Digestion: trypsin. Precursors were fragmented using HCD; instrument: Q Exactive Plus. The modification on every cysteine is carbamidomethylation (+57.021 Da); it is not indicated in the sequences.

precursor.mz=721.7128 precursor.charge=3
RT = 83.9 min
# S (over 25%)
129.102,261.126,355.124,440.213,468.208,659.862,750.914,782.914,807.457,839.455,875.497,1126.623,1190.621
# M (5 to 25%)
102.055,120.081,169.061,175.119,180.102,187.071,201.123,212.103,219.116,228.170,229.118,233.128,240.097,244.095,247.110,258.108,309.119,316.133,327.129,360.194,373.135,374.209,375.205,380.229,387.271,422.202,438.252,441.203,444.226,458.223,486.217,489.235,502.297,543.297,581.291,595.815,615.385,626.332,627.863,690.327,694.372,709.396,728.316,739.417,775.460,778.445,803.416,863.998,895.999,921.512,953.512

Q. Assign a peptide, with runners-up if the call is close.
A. EGADILM[Oxidation]VKPAM[Oxidation]PYLDVIR (99%)

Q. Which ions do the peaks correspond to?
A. y7 875.497 | b4-H2O 355.124 | y14++ 839.455 | y10 1190.621 | y14-CH4SO++ 807.457 | y13++ 782.914 | y10-CH4SO 1126.623 | b5-H2O 468.208 | y11++ 659.862 | y13-CH4SO++ 750.914 | internal LM[Oxidation] 261.126 | b4 373.135 | y10++ 595.815 | b2 187.071 | y5 615.385 | y3 387.271 | y7++ 438.252 | internal LM[Oxidation]V 360.194 | y12++ 709.396 | internal VK 228.170 | b6-H2O 581.291 | internal PAM[Oxidation] 316.133 | a5 458.223 | y1 175.119 | internal M[Oxidation]V-CO 219.116 | y4 502.297 | y16++ 953.512 | b3-H2O 240.097 | y16-CH4SO++ 921.512 | b2-H2O 169.061 | internal M[Oxidation]V 247.110 | y6 778.445 | b5 486.217 | internal DI-CO 201.123 | y15++ 895.999 | internal KPAM[Oxidation] 444.226 | y11-CH4SO++ 627.863 | y15-CH4SO++ 863.998 | a1 102.055 | internal ILM[Oxidation] 374.209 | internal DILM[Oxidation] 489.235 | b3 258.108 | internal M[Oxidation]VK 375.205 | internal DI 229.118